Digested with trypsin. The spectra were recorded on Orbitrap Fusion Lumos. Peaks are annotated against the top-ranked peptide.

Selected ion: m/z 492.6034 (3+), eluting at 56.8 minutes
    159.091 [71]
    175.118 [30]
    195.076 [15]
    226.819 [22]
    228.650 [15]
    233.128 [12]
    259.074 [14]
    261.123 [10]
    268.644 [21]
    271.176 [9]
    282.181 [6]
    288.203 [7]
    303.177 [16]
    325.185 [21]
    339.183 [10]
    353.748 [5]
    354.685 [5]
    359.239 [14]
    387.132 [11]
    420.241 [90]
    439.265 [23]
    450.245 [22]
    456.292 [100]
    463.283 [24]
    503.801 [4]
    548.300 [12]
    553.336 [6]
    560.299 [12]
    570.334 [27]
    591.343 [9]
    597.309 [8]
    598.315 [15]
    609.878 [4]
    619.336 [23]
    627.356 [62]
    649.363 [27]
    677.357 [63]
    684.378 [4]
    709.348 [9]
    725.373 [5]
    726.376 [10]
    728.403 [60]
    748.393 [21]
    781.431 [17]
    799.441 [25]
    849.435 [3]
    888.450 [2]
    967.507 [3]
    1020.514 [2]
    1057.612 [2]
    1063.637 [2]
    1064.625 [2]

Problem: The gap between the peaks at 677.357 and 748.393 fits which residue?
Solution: The match is alanine (A): gap 71.036, residue mass 71.037.

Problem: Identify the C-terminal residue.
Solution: Arginine (R)

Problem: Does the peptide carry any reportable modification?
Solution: Yes, list a TMTpro tag on the N-terminus.

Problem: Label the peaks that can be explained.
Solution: 175.118 y1 +R; 288.203 y2 +L; 359.239 y3 +A; 456.292 y4 +P; 228.650 y4^2+; 570.334 y5 +N; 627.356 y6 +G; 728.403 y7 +T; 799.441 y8 +A; 420.241 b1 +(tmtpro)-D; 677.357 b3 +AW; 748.393 b4 +A; 849.435 b5 +T; 1020.514 b7 +GN; 271.176 y2-NH3; 439.265 y4-NH3; 781.431 y8-H2O; 967.507 y9-H2O; 888.450 b6-H2O; 463.283 a2; 649.363 a3; 282.181 internal PAL; 159.091 immonium W

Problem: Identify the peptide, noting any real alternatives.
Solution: (tmtpro)-DAWATGNPALR
How sure: 0.99

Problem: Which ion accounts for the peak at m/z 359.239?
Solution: That's y3 at m/z 359.239, in other words the last 3 residues (ALR), charge 1+.

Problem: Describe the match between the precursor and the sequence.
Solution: The calculated m/z comes out at 492.6024, for an error of +2.1 ppm.

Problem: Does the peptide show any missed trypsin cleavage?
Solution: None.